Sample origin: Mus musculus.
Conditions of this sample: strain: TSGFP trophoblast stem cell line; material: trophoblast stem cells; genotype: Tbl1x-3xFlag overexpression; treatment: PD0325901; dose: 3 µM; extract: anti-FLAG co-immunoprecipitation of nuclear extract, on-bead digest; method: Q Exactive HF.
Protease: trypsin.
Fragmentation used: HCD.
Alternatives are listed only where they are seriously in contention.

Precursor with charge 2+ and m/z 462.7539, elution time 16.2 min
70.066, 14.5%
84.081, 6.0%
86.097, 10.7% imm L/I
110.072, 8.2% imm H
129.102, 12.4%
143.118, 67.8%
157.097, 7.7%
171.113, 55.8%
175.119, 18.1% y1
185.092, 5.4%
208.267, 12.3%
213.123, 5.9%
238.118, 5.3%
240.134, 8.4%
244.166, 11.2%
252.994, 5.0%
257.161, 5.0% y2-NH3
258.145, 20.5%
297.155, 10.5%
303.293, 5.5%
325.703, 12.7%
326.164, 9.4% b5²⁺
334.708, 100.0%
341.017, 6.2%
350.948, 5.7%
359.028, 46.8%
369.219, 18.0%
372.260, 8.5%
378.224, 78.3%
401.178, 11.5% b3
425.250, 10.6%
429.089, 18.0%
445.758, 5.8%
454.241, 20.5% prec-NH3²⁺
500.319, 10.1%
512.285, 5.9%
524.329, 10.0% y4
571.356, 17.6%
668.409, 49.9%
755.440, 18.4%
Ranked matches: {"REDIHVR": "good, 90%"}
Elemental formula: C38H65N15O12 | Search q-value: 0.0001 | Species: Mus musculus | Residues whose order the peaks leave open: R1-D3, I4-H5
Likely co-fragmented peptide: GLSPAQKPK (2+), giving 171.113 -> b2, 244.166 -> y2, 258.145 -> b3, 372.260 -> y3, 500.319 -> y4, 571.356 -> y5, 668.409 -> y6, 755.440 -> y7